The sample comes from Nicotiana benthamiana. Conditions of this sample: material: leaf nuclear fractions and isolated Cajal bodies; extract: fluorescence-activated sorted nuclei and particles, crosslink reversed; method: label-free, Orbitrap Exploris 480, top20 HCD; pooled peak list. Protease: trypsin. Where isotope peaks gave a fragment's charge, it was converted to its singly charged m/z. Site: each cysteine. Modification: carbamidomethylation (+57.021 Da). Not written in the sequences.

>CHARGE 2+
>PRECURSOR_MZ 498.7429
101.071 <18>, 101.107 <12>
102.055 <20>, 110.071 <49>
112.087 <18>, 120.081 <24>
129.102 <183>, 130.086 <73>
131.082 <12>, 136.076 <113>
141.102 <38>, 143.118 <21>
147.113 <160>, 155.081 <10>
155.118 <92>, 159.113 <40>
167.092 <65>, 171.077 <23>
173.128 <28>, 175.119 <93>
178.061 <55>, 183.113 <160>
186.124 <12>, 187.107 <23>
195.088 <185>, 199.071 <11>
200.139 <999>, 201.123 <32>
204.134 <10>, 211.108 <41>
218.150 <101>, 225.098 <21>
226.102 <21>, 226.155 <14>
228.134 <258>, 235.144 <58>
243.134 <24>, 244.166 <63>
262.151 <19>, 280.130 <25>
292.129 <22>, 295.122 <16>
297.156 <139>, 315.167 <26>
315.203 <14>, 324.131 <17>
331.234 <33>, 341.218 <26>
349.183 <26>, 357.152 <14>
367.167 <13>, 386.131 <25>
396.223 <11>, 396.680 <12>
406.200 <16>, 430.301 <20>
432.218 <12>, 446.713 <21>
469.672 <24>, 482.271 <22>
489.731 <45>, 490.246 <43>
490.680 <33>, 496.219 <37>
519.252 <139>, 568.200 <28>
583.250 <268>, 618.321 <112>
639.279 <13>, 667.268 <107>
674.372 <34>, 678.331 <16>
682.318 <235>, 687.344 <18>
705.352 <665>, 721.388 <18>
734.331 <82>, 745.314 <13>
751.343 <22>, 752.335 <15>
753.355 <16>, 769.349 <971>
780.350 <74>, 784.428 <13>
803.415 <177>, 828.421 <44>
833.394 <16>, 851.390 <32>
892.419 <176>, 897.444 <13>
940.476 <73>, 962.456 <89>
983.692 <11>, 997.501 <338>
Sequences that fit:
#1 NLSVSM[Oxidation]SSR (near certain, 99%)
PTMs: oxidation on M6
Molecular formula: C38H69N13O16S
Theoretical neutral mass: 995.4706 Da
Precursor mass error: +0.7 ppm
Bond coverage: 7 of 8
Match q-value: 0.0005
Measured neutral mass: 995.471 Da
Peak annotations:
175.12 y1
262.15 y2
349.18 y3
496.22 y4
583.25 y5
292.13 y5(2+)
682.32 y6
769.35 y7
228.13 b2
315.17 b3
432.22 y4-CH4SO
519.25 y5-CH4SO
618.32 y6-CH4SO
705.35 y7-CH4SO
751.34 y7-H2O
211.11 b2-NH3
297.16 b3-H2O
396.22 b4-H2O
200.14 a2
159.11 internal-SV-CO
173.13 internal-LS-CO
183.11 internal-LS-H2O
187.11 internal-SV
201.12 internal-LS
112.09 R-NH3 immonium